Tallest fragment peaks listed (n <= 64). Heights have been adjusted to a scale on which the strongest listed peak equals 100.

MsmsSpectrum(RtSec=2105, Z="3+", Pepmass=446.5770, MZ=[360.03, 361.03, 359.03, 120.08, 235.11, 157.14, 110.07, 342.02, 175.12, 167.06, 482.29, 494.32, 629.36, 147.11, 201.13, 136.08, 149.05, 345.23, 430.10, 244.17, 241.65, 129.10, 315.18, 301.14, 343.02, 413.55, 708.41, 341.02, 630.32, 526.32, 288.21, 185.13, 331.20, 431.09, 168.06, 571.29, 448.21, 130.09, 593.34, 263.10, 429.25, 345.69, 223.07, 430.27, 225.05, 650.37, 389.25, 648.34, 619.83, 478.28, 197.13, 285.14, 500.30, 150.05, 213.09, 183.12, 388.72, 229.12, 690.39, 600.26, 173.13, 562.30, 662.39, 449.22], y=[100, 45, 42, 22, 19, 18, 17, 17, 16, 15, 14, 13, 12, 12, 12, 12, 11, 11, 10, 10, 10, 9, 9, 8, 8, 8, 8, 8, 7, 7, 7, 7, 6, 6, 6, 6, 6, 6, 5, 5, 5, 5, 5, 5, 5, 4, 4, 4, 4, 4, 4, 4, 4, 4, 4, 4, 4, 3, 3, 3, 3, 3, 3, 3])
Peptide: VPDC[Carbamidomethyl]NLLHTLR
Certainty: 65%
Lower-ranked matches: none
Fragment matches: 175.12 = y1, 288.21 = y2, 526.32 = y4, 571.29 = y9²⁺, 619.83 = y10²⁺, 413.55 = y10³⁺, 197.13 = b2, 110.07 = immonium H

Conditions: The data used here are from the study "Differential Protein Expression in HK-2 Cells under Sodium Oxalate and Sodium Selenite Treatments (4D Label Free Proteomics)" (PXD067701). Species: Homo sapiens. Experimental condition: strain: HK-2; material: cells. The enzyme used for digestion was trypsin. These are HCD spectra acquired on Q Exactive.